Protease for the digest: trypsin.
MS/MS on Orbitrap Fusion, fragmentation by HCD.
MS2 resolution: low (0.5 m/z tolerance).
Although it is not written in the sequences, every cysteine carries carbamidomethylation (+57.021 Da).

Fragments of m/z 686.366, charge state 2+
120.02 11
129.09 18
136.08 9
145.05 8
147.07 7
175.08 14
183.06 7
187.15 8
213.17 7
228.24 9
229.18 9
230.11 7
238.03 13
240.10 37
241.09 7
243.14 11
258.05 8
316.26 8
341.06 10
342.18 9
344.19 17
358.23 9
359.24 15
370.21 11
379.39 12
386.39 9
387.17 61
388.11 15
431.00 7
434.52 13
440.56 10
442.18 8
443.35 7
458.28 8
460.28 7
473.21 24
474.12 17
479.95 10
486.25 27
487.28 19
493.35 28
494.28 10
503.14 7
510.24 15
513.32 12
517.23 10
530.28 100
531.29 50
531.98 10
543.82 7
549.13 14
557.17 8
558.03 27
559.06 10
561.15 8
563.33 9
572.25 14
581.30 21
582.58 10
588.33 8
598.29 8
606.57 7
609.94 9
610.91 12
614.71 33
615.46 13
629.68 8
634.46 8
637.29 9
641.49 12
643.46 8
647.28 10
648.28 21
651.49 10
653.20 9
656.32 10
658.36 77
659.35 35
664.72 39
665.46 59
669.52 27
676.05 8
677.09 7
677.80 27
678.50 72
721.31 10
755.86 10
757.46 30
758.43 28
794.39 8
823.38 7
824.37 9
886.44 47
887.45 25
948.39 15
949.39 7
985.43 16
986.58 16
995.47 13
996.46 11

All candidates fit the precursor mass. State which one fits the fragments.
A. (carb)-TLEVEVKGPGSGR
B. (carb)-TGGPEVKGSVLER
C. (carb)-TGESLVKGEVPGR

Choose A, (carb)-TLEVEVKGPGSGR. Matched b and y ion counts: 18 for A, 5 for B and 8 for C.

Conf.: 0.90
Peak annotations:
175.08 y1+
473.21 y5+
530.28 y6+
658.36 y7+
757.46 y8+
379.39 y8++
886.44 y9+
985.43 y10+
493.35 y10++
558.03 y11++
614.71 y12++
145.05 b1+
258.05 b2+
387.17 b3+
486.25 b4+
240.10 b2-H2O+
458.28 a4+
359.24 a3+ or y4-NH3+
388.11 b3+ M+1
659.35 y7+ M+1
887.45 y9+ M+1